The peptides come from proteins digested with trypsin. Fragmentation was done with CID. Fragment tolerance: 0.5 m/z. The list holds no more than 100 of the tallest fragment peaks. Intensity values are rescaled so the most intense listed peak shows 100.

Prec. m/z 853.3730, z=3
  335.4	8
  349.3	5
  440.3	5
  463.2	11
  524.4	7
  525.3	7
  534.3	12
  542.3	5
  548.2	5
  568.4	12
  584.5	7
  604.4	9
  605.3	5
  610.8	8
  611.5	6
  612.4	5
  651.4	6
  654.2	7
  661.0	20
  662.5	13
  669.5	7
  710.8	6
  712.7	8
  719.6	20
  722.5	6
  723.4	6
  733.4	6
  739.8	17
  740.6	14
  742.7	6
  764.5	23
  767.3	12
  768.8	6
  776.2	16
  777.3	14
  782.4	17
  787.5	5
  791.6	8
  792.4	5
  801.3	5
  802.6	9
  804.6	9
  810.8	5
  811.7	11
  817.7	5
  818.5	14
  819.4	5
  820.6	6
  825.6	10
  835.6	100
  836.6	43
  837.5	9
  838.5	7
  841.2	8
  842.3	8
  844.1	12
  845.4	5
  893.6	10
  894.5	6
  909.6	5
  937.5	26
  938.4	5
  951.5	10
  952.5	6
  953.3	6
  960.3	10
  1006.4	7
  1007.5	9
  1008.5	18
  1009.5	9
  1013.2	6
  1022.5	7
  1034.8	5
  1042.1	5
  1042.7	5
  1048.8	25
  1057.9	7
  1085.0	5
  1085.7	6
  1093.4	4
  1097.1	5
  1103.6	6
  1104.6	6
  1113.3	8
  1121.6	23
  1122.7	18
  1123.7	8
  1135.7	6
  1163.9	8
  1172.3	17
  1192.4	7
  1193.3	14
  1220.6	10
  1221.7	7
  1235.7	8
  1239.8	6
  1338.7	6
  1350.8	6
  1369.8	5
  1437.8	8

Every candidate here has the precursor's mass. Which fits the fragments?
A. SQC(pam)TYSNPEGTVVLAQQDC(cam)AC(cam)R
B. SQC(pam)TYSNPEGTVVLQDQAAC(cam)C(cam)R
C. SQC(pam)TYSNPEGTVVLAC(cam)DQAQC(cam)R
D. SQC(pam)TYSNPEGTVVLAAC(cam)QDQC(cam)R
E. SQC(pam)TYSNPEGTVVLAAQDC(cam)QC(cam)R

Option C, SQC(pam)TYSNPEGTVVLAC(cam)DQAQC(cam)R. Count of matched b and y ions: 19 for A, 19 for B, 23 for C, 20 for D and 20 for E.

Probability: 85%
Fragment ions:
335.4  y2
463.2  y3
534.3  y4
654.2  b5
662.5  y5
719.6  b13^2
739.8  y13^2
776.2  b14^2
802.6  b15-H2O^2
811.7  b15^2
909.6  y16^2
937.5  y7
938.4  y7 13C
1008.5  y8
1009.5  y8 13C
1048.8  b19^2
1121.6  y9
1122.7  y9 13C
1172.3  y20^2
1220.6  y10
1221.7  y10 13C
1239.8  b11
1338.7  b12
1437.8  b13